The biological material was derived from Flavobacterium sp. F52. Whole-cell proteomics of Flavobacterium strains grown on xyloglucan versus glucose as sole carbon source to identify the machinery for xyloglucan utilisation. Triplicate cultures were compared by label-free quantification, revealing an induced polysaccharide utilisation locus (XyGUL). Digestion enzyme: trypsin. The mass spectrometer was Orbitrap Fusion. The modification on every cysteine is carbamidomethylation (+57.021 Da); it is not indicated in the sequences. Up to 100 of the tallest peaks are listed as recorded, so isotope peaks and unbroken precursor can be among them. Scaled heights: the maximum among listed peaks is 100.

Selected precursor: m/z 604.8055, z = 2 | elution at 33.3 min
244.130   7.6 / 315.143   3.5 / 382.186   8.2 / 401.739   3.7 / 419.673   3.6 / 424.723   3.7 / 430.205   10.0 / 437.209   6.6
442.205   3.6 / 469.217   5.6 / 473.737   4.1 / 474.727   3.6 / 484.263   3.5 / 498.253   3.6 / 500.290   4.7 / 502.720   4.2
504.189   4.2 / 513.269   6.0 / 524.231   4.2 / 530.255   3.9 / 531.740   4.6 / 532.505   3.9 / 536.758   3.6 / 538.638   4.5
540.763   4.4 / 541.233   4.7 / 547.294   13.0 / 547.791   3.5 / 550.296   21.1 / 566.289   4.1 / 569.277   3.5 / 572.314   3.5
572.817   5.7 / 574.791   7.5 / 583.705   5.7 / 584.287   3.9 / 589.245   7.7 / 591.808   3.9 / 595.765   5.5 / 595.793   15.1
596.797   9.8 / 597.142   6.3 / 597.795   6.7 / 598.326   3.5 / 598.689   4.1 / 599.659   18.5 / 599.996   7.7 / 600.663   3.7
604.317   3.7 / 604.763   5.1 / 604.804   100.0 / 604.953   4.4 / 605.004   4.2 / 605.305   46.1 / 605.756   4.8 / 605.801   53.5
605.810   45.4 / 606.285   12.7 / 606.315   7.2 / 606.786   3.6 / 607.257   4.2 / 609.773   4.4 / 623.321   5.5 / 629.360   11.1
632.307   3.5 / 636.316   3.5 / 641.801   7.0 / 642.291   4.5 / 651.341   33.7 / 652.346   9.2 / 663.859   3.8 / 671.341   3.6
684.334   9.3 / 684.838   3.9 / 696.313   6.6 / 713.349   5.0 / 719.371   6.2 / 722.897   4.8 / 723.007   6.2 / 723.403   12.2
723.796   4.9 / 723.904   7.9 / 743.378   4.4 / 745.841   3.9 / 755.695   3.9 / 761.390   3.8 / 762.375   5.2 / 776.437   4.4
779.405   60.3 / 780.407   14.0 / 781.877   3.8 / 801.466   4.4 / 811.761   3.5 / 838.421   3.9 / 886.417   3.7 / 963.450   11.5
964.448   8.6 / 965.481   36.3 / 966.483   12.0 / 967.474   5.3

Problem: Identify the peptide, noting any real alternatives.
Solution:
  DKWQTLFDR	near certain

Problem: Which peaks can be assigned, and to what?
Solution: b2 244.130; b3 430.205; y3 437.209; y7-NH3^2 474.727; b4-NH3 541.233; y8^2 547.294; y8^2 iso1 547.791; y4 550.296; precursor-H2O^2 595.793; precursor^2 604.804; precursor^2 iso1 605.305; precursor^2 iso2 605.801; precursor^2 iso2 605.810; precursor^2 iso3 606.315; b5-NH3 642.291; y5 651.341; y5 iso1 652.346; y6-H2O 761.390; y6-NH3 762.375; y6 779.405; y6 iso1 780.407; y7 965.481; y7 iso1 966.483

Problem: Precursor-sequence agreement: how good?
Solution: Using the theoretical m/z of 604.8066, one obtains an error of -1.8 ppm.

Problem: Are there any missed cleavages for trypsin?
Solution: Yes, 1: after K2.